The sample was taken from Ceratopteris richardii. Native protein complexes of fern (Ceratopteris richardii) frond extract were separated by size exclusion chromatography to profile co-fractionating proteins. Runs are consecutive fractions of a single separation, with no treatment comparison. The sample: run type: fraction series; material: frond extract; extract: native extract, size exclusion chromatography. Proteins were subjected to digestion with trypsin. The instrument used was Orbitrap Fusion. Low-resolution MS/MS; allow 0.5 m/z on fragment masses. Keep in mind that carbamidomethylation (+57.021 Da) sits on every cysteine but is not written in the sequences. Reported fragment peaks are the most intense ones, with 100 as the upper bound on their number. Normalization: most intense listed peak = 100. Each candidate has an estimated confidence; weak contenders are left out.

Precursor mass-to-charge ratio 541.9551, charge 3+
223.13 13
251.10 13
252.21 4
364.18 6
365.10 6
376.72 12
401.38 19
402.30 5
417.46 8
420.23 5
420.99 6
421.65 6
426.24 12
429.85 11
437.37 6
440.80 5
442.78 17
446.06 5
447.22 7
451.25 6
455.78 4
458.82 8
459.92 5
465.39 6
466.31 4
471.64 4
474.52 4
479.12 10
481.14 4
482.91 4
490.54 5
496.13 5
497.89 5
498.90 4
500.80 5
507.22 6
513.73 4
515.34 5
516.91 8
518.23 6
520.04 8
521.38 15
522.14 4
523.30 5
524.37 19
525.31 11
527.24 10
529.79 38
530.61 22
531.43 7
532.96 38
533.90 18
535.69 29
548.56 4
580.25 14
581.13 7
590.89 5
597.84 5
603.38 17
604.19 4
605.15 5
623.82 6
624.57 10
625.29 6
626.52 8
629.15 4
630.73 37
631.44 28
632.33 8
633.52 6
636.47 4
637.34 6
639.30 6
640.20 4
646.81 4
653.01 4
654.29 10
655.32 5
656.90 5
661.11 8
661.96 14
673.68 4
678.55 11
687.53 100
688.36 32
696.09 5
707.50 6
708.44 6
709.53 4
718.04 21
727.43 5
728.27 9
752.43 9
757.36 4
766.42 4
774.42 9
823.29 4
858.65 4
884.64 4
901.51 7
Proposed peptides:
  SYLTQDDFRPLLR: very strong, 99%
Modifications: none; Precursor mass error: +1.1 ppm; Cleavages seen: 5 of 12; Protein: EF-hand domain-containing protein (KP509_23G003300, A0A8T2RX14); Observed mass: 1622.843 Da
Peaks accounted for: y11²⁺ = 687.53; y10²⁺ = 630.73; y3 or y6²⁺ = 401.38; b10-H2O²⁺ = 603.38; y9²⁺ = 580.25; b2 = 251.10; a2 = 223.13; y11-H2O²⁺ = 678.55; y5 = 654.29; b3 = 364.18; y5 13C = 655.32; b7 = 823.29